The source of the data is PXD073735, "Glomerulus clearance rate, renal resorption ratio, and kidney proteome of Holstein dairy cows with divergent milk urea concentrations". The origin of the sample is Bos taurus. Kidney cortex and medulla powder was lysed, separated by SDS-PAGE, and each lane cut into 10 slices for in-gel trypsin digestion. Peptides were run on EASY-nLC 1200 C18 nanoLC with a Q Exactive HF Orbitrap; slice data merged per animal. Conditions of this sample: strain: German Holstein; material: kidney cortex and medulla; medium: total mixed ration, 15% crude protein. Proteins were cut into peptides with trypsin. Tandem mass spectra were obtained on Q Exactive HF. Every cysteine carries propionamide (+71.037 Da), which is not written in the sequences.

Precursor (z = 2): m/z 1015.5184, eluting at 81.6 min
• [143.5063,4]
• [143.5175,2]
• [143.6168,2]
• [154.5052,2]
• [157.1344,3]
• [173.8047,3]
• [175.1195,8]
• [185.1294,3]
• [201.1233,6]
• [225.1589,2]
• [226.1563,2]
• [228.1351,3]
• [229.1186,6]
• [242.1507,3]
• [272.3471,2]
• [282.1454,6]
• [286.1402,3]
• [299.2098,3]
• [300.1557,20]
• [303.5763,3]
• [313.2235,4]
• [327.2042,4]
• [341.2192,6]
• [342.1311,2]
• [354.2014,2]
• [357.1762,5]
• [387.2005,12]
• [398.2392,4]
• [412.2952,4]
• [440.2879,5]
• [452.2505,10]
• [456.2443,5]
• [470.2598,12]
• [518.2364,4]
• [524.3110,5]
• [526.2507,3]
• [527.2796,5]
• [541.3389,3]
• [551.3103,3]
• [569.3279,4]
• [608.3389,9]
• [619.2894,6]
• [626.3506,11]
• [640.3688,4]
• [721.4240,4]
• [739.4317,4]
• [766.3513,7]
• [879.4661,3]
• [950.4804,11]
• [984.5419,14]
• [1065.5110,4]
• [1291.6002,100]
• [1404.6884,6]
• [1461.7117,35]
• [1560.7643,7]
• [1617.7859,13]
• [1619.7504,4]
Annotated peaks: 157.1344 = internal AL-CO, 175.1195 = y1, 185.1294 = internal AL, 201.1233 = a2, 229.1186 = b2, 242.1507 = internal ALG, 282.1454 = b3-H2O, 300.1557 = b3, 327.2042 = internal LGVG, 341.2192 = internal VALG, 342.1311 = internal PED, 387.2005 = y3, 452.2505 = b5-H2O, 470.2598 = b5, 518.2364 = y4, 526.2507 = internal PEDAI, 541.3389 = a6, 551.3103 = b6-H2O, 569.3279 = b6, 608.3389 = b7-H2O, 619.2894 = y5, 626.3506 = b7, 721.4240 = b8-H2O, 739.4317 = b8, 766.3513 = y6, 950.4804 = y8, 1065.5110 = y9, 1291.6002 = y11, 1404.6884 = y12, 1461.7117 = y13, 1560.7643 = y14, 1617.7859 = y15
Interpretation: EVALGVGIPEDAIFTMPDR
ID confidence: 0.99
Close rivals: none
Mods: none | Formula: C90H144N22O29S | Monoisotopic mass: 2029.0190 Da | Precursor mass error: +1.6 ppm | Intensity explained: 78% | Precursor neutral mass: 2029.022 Da